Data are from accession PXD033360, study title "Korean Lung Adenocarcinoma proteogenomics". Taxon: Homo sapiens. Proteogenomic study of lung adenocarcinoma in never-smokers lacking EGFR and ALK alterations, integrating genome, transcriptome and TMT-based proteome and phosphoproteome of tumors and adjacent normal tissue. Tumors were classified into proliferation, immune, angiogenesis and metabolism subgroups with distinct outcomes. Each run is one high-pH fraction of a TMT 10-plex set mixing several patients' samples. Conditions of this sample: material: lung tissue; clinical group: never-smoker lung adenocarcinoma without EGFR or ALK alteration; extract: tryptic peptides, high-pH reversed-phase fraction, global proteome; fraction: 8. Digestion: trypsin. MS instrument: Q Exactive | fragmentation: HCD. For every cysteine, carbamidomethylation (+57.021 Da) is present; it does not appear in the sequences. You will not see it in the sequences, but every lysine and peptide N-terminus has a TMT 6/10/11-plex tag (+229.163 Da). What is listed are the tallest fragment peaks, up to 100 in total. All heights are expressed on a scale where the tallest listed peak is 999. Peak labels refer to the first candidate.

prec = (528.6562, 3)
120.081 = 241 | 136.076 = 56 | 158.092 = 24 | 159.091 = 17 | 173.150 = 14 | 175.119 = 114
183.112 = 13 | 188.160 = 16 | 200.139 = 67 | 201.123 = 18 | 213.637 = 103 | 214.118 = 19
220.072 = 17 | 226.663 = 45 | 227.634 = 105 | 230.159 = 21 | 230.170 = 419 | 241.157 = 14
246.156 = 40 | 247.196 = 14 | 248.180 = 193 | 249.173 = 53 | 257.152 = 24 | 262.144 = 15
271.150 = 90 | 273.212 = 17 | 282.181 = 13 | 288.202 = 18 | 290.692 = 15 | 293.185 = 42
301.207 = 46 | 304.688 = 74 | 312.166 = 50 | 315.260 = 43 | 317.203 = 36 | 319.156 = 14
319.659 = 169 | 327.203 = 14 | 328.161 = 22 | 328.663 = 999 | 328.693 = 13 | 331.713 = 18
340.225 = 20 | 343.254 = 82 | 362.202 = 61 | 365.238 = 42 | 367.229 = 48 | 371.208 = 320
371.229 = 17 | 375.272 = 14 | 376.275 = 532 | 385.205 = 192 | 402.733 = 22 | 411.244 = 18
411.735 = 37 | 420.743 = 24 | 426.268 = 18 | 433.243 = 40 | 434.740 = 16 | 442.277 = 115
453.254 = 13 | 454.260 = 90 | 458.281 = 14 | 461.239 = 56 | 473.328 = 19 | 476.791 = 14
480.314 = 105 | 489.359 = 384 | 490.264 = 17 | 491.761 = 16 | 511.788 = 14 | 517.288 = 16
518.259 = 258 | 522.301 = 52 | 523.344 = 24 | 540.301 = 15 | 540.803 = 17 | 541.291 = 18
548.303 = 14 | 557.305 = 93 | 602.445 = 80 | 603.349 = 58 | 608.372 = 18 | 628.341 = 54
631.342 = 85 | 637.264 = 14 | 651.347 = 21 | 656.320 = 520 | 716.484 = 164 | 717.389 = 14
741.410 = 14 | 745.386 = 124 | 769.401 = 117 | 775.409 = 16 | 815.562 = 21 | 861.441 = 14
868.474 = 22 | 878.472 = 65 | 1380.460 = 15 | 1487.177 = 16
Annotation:
y1+ +K: 376.275
y2+ +I: 489.359
y3+ +L: 602.445
y4+ +N: 716.484
y5+ +V: 815.562
b1+ +S: 317.203
b2+ +H: 454.260
b2++: 227.634
b3+ +S: 541.291
b3++: 271.150
b4+ +D: 656.320
b4++: 328.663
b5+ +I: 769.401
b5++: 385.205
b6+ +V: 868.474
b6++: 434.740
b7++ +N: 491.761
b8++ +L: 548.303
b3-H2O++: 262.144
b4-H2O++: 319.659
a2+: 426.268
a5+: 741.410
int VN: 214.118
int IVN: 327.203
tag ion: 230.170
Candidates:
  SHSDIVNLIK | very high, 99%
Molecular formula: C65[13C]8H124N16[15N]2O20
Calculated mass: 1582.9448 Da
Precursor error: +1.2 ppm
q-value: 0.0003
Protein match: Membrane-associated guanylate kinase, WW and PDZ domain-containing protein 1 (MAGI1, Q96QZ7)
Protein's organism: Homo sapiens